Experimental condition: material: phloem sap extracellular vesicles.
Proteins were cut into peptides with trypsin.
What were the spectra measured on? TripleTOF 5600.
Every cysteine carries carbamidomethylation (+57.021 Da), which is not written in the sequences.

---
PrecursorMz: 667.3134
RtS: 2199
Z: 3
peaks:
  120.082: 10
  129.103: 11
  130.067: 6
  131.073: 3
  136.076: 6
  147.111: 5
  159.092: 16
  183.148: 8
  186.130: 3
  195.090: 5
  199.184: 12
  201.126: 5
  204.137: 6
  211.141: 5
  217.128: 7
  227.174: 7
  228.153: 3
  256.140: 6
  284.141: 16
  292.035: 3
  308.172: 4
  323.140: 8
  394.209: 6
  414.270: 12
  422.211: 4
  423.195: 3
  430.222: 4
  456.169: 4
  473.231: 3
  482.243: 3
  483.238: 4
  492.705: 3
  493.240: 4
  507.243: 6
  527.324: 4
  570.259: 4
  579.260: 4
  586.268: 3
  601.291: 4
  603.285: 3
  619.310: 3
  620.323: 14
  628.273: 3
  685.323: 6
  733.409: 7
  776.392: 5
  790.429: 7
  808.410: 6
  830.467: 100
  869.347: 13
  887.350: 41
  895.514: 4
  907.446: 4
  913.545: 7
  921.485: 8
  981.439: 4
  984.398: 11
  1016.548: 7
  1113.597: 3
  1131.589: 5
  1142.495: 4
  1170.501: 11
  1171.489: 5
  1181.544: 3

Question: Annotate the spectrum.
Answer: 147.111 y1; 507.243 y5; 620.323 y6; 733.409 y7; 830.467 y8; 1016.548 y9; 1113.597 y10; 195.090 b2; 308.172 b3; 423.195 b4; 570.259 b5; 887.350 b8; 984.398 b9; 492.705 b9++; 1170.501 b10; 129.103 y1-H2O; 201.126 y2-NH3; 869.347 b8-H2O; 1142.495 a10; 227.174 internal LI; 284.141 internal PW; 120.082 immonium F; 159.092 immonium W

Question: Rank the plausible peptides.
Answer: GHIDFDSDPWPLISDSAK
ID confidence: high, 90%

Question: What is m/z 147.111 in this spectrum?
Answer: m/z 147.111 is due to y1, that is, the last residue (K), charge 1+.

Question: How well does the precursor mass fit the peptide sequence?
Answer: We calculate m/z 667.3181, so the error is -7.0 ppm.

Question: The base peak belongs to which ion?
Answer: The annotation at m/z 830.467 is y8, which stands for the last 8 residues (PLISDSAK), charge 1+.